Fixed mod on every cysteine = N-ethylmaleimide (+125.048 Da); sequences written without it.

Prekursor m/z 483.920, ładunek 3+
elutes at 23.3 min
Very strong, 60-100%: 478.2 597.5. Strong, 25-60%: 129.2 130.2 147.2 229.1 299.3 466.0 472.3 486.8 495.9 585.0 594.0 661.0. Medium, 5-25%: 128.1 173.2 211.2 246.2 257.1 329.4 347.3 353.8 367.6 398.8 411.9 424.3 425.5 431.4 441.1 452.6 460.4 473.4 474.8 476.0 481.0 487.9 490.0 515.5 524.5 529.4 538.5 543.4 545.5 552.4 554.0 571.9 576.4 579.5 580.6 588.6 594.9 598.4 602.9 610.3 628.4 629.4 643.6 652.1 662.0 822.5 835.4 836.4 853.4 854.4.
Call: [Acetyl]-VNVGEGSHPERVK
Confidence in the match: 0.90
Molecular formula: C61H100N20O21 | Monoisotopic mass: 1448.7372 Da | Intensity explained: 25% | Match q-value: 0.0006 | Neutral mass: 1448.738 Da
Ions assigned:
m/z 147.2: y(1)+
m/z 246.2: y(2)+
m/z 628.4: y(5)+
m/z 822.5: b(8)+
m/z 411.9: b(8)++
m/z 460.4: b(9)++
m/z 602.9: b(11)++
m/z 129.2: y(1)-H2O+
m/z 594.0: b(11)-H2O++
m/z 478.2: p-H2O+++

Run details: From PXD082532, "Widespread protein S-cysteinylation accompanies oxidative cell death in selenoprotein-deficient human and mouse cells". Species in the dataset: Homo sapiens and Mus musculus. Sample conditions: extract: in-gel tryptic digest. enzyme=trypsin. Mass spectrometer: Orbitrap Fusion Lumos. Fragmentation method: HCD. MS2 resolution: low (0.5 m/z tolerance).